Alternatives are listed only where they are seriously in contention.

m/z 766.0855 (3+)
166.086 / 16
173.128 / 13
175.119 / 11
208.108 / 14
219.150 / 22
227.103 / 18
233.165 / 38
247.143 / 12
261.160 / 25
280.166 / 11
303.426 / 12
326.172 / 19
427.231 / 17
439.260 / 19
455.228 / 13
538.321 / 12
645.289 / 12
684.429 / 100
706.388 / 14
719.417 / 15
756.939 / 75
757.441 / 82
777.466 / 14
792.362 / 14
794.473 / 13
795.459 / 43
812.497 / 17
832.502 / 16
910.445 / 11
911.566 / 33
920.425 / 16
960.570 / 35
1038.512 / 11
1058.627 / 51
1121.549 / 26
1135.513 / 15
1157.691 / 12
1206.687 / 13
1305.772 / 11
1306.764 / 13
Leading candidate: FLFGGLAGM[+15.9949]GATVFVQPLDLVK (90%)
Calculated monoisotopic mass: 2295.2337 Da
Bond coverage: 9 of 21
Species: Homo sapiens
Peak identities:
684.429  y6
1058.627  y9
795.459  y7-17
233.165  a2
911.566  y8
1121.549  b12-18
261.160  b2
219.150  internal-VF-28
326.172  internal-PLD
812.497  y7
706.388  b7
794.473  y7-18
538.321  internal-PLDLV
247.143  internal-VF
1157.691  y10
910.445  b9
1038.512  b11

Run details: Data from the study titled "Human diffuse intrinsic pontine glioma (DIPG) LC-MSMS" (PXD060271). organism=Homo sapiens. Sample details: material: cells; extract: anti-Flag immunoprecipitation. The peptides come from proteins digested with trypsin. Fragment spectra were generated by HCD and measured on Q Exactive HF.